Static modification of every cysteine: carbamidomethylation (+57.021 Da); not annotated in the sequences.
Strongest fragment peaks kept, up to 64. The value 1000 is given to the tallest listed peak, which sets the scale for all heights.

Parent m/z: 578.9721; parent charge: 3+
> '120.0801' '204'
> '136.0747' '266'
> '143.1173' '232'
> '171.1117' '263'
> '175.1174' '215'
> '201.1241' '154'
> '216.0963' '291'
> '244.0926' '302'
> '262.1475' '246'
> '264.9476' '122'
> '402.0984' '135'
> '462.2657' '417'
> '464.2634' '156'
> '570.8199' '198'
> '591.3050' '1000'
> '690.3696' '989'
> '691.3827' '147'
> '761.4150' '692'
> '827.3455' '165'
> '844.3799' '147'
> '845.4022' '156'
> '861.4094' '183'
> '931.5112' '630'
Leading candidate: NEIGNYLGLAVETVSR
Reliability: firm
Modified residues: none | Precursor error: -0.2 ppm | Bonds covered: 9 of 15 | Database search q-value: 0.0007 | Neutral mass: 1733.894 Da | Order taken from the database: N1-E2, I3-L7, T13-V14
Annotation:
> '120.0801' '204' = unknown
> '136.0747' '266' = imm. Y
> '143.1173' '232' = int(IG-CO)
> '171.1117' '263' = int(IG)
> '175.1174' '215' = y1
> '201.1241' '154' = unknown
> '216.0963' '291' = a2
> '244.0926' '302' = b2
> '262.1475' '246' = y2
> '264.9476' '122' = unknown
> '402.0984' '135' = unknown
> '462.2657' '417' = y4
> '464.2634' '156' = unknown
> '570.8199' '198' = unknown
> '591.3050' '1000' = y5
> '690.3696' '989' = y6
> '691.3827' '147' = unknown
> '761.4150' '692' = y7
> '827.3455' '165' = unknown
> '844.3799' '147' = b8-NH3
> '845.4022' '156' = unknown
> '861.4094' '183' = b8
> '931.5112' '630' = y9

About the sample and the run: Digestion of the proteins employed trypsin. Fragmentation: HCD; instrument: Orbitrap Exploris 480.